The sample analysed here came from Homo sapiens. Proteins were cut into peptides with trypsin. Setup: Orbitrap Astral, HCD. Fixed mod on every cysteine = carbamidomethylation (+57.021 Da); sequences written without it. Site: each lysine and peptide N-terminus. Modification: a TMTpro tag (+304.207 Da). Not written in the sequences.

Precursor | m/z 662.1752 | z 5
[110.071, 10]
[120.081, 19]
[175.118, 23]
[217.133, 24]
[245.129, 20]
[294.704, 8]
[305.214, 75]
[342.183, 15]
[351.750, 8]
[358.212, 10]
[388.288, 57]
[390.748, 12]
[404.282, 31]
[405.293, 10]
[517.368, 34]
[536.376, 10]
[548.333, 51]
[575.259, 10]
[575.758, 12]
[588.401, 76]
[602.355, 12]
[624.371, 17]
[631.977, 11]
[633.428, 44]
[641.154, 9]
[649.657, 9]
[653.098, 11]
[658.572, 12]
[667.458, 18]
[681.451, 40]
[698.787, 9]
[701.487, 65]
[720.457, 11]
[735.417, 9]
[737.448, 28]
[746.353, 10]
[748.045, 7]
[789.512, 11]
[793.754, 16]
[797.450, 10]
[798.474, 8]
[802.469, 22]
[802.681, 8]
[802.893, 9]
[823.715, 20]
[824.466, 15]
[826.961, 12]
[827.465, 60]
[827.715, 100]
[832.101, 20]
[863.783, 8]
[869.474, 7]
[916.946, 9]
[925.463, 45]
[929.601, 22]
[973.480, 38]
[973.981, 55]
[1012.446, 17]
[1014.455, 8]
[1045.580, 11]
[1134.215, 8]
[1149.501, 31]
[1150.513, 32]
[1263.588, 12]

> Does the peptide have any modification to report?
No modifications to list.

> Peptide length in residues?
Residues: 23.

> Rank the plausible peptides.
VLALLDKPPFLTQLHSCFQTVDR 99%

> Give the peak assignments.
imm. H 110.071
imm. F 120.081
y1 175.118
whole tag 305.214
int(PPF) 342.183
int(PFL) 358.212
b1 404.282
b2 517.368
y9 2+ 575.259
y9 2+ M+1 575.758
b3 588.401
p-H2O 5+ 658.572
b7 2+ 681.451
b4 701.487
y12 2+ 746.353
y13 2+ 802.893
p 4+ 827.465
p 4+ M+1 827.715
b6 929.601
y16 2+ 973.480
y16 2+ M+1 973.981
y8 1012.446
y9 1149.501
y9 M+1 1150.513

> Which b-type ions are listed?
b1, b2, b3, b4, b6 and b7.

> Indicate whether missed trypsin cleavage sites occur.
No missed sites.

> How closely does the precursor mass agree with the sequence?
The error is -1.8 ppm relative to the theoretical m/z of 662.1764.